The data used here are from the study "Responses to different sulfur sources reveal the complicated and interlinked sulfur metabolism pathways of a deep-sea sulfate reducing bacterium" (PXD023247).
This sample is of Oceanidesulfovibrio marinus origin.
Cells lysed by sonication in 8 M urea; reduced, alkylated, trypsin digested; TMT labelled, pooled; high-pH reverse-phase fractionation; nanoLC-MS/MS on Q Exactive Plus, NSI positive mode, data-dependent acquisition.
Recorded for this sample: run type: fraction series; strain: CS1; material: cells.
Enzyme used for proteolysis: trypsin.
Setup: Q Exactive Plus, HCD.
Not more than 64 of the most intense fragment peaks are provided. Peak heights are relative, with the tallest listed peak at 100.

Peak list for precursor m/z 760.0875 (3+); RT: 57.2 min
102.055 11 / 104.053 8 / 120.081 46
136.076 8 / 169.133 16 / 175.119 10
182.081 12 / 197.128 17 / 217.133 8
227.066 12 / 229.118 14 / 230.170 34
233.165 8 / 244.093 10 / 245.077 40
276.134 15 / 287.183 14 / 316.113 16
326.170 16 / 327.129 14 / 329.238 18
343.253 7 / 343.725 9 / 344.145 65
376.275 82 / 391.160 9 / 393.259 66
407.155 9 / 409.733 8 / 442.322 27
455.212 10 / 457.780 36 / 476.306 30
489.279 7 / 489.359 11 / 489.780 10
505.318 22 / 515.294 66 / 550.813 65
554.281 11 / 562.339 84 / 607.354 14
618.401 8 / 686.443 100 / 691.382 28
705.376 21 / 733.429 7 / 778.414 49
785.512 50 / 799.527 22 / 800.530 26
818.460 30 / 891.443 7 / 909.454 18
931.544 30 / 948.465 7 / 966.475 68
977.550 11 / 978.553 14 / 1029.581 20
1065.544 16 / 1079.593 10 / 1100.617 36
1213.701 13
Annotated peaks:
* 686.443 = b4
* 562.339 = y3
* 376.275 = y1
* 966.475 = y7
* 344.145 = internal VEN[Deamidated]
* 785.512 = b5
* 778.414 = y5
* 120.081 = F immonium
* 245.077 = internal EN[Deamidated]
* 1100.617 = b8
* 230.170 = intact tag
* 476.306 = b2
* 691.382 = y4
* 505.318 = y2
* 1029.581 = b7
* 909.454 = y6
* 329.238 = b1
* 1065.544 = y8
* 316.113 = internal EN[Deamidated]A
* 229.118 = internal VE
* 1213.701 = b9
* 227.066 = internal EN[Deamidated]-18
* 102.055 = E immonium
* 554.281 = internal PIVEN[Deamidated]
* 104.053 = M immonium
* 891.443 = y6-18
* 948.465 = y7-18
Peptide: [TMT6plex]-VFPIVEN[Deamidated]ALVGMSEGEK[TMT6plex]
ID confidence: 99%
Mods: a TMT 6/10/11-plex tag on the N-terminus, deamidation on N7 and a TMT 6/10/11-plex tag on K17
Molecular formula: C97[13C]8H170N20[15N]2O31S
Monoisotopic mass: 2277.2332 Da
Error: +3.3 ppm
Matched intensity: 57%
Bond coverage: 14 of 16
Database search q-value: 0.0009
From protein: Peptidyl-prolyl cis-trans isomerase (DQK91_18360, A0A6P1ZF70)
Position in protein: 42-58
Measured neutral mass: 2277.241 Da